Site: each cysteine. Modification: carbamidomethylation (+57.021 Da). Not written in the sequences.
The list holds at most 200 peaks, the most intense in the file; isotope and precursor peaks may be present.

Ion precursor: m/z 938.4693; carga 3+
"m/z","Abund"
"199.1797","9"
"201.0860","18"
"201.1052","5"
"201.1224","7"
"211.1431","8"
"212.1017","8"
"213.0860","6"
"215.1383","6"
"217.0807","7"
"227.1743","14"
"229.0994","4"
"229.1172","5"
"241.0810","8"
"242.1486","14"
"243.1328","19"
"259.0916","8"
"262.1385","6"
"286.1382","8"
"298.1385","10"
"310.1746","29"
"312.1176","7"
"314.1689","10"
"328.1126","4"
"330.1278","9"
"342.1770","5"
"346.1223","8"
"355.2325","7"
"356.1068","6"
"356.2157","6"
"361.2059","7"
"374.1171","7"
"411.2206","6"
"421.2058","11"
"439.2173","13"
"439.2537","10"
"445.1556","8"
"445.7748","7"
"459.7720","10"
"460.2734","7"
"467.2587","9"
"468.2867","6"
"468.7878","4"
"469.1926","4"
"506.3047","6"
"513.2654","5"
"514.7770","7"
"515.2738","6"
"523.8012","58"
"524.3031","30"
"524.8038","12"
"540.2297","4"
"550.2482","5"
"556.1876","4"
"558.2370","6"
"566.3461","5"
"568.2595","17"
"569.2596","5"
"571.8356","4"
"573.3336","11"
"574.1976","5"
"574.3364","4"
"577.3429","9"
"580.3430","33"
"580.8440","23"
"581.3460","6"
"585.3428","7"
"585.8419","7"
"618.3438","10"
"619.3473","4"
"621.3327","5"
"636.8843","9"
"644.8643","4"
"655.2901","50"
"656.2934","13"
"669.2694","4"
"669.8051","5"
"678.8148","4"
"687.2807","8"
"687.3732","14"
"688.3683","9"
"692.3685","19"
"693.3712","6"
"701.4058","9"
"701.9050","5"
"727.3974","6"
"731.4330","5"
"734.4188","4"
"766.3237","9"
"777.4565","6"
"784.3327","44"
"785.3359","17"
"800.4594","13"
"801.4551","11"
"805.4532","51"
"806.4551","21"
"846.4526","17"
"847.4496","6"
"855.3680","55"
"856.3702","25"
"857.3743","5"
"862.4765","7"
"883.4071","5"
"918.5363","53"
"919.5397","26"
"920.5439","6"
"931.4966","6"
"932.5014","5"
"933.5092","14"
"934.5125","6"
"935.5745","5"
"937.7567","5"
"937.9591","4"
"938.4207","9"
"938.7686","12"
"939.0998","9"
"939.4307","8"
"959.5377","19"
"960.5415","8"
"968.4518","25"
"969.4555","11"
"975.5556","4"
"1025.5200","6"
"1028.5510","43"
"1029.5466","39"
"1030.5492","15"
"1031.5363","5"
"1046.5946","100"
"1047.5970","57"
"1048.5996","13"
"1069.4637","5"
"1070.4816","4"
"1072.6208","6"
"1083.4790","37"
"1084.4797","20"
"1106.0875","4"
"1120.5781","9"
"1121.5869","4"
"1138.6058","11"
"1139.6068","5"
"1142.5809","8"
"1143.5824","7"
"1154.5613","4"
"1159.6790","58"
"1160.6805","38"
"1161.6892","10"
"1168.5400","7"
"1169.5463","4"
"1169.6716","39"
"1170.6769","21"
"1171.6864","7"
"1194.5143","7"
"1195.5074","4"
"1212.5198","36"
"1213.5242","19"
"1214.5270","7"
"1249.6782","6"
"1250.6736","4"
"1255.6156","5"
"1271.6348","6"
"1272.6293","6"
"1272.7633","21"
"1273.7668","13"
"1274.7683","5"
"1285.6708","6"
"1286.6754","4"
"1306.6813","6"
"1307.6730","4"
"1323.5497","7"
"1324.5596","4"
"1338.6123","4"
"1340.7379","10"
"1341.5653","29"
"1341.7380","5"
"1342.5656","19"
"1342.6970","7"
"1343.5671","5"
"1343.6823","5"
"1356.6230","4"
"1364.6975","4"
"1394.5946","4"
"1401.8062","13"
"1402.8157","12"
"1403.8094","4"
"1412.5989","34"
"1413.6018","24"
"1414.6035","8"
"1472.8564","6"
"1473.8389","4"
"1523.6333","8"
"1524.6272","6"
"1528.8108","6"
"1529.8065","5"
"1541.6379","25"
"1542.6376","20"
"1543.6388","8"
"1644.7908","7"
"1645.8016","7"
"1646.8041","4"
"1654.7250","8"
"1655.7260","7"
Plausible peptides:
* LAIAHADLLQLLEAEEDLAESEEYK [90%]
Mods: none; Error: -5.6 ppm; Share of listed intensity explained: 66%; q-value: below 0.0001; Species: Sparus aurata
Assigned peaks: [(1046.5946, "b10"), (523.8012, "b10^2"), (1159.6790, "b11"), (1047.5970, "b10+i"), (855.3680, "y7"), (918.5363, "b9"), (805.4532, "b8"), (655.2901, "y5"), (784.3327, "y6"), (1160.6805, "b11+i"), (1083.4790, "y9"), (1212.5198, "y10"), (1412.5989, "y12"), (580.3430, "b11^2"), (524.3031, "b10^2+i"), (1341.5653, "y11"), (310.1746, "y2"), (919.5397, "b9+i"), (1541.6379, "y13"), (856.3702, "y7+i"), (968.4518, "y8"), (1413.6018, "y12+i"), (580.8440, "b11^2+i"), (806.4551, "b8+i"), (1272.7633, "b12"), (1542.6376, "y13+i"), (1084.4797, "y9+i"), (1342.5656, "y11+i"), (1213.5242, "y10+i"), (243.1328, "internal LE"), (692.3685, "b7"), (201.0860, "internal EA"), (785.3359, "y6+i"), (568.2595, "y4"), (242.1486, "internal LQ"), (227.1743, "internal LL"), (1048.5996, "b10+2i"), (1401.8062, "b13"), (656.2934, "y5+i"), (1273.7668, "b12+i"), (439.2173, "y3"), (524.8038, "b10^2+2i"), (1402.8157, "b13+i"), (421.2058, "y3-18"), (969.4555, "y8+i"), (314.1689, "internal LEA"), (1161.6892, "b11+2i"), (459.7720, "b9^2"), (766.3237, "y6-18"), (199.1797, "internal LL-28"), (577.3429, "b6"), (701.4058, "b13^2"), (636.8843, "b12^2"), (330.1278, "internal EAE"), (241.0810, "internal EE-18"), (1414.6035, "y12+2i"), (1654.7250, "y14"), (259.0916, "internal EE"), (445.1556, "internal AEED"), (1523.6333, "y13-18"), (1543.6388, "y13+2i"), (346.1223, "internal ESE"), (1194.5143, "y10-18"), (1214.5270, "y10+2i"), (1655.7260, "y14+i"), (460.2734, "b9^2+i"), (201.1224, "internal DL-28"), (374.1171, "internal EED"), (1323.5497, "y11-18"), (217.0807, "internal ES"), (312.1176, "internal EAE-18"), (355.2325, "internal LLQ"), (356.1068, "internal EED-18"), (920.5439, "b9+2i"), (356.2157, "internal LLE"), (1524.6272, "y13-18+i"), (777.4565, "a8"), (693.3712, "b7+i"), (506.3047, "b5"), (215.1383, "internal LE-28"), (581.3460, "b11^2+2i"), (1274.7683, "b12+2i"), (701.9050, "b13^2+i"), (229.1172, "internal DL"), (857.3743, "y7+2i"), (1343.5671, "y11+2i"), (550.2482, "y4-18"), (569.2596, "y4+i"), (1154.5613, "y20^2"), (328.1126, "internal ESE-18"), (1324.5596, "y11-18+i"), (1195.5074, "y10-18+i"), (1394.5946, "y12-18"), (1403.8094, "b13+2i")]

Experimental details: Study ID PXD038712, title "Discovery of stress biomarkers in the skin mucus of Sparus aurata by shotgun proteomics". Sample source (organism): Sparus aurata. Sample conditions: material: skin mucus; treatment: repeated net-handling. Protein cleavage by trypsin. MS used: Q Exactive.